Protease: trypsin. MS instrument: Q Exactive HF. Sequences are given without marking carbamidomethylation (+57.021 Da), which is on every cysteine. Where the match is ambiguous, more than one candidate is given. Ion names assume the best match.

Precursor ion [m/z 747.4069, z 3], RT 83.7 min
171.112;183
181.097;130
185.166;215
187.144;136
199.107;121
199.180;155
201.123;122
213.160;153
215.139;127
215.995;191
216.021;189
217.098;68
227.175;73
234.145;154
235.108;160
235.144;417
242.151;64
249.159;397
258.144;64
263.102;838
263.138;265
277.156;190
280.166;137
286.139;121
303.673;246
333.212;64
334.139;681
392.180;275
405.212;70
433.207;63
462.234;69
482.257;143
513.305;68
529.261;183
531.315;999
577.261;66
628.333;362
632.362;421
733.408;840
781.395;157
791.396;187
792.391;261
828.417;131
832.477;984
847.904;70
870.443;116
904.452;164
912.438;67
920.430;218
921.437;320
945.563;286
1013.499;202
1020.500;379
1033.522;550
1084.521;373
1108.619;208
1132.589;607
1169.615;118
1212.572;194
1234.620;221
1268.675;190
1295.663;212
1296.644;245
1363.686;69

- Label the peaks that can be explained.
  234.145 → y_2 +SK
333.212 → y_3 +V
531.315 → y_5 +PT
632.362 → y_6 +T
733.408 → y_7 +T
832.477 → y_8 +V
945.563 → y_9 +I
1108.619 → y_10 +Y
263.138 → b_2 +YV
392.180 → b_3 +E
920.430 → b_8
1033.522 → b_9 +L
1132.589 → b_10 +V
1295.663 → b_11 +Y
513.305 → y_5-H2O
235.144 → a_2
171.112 → internal-TP-CO
181.097 → internal-TP-H2O
185.166 → internal-LV-CO
199.107 → internal-TP
201.123 → internal-VT
213.160 → internal-LV
249.159 → internal-YI-CO
277.156 → internal-YI
286.139 → internal-GDL

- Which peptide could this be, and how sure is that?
    YVEIKDGDLVYIVTTPTVSK (almost certain)

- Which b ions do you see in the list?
  b2, b3, b8, b9, b10 and b11.

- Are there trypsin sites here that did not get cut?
  The sequence shows 1: after K5.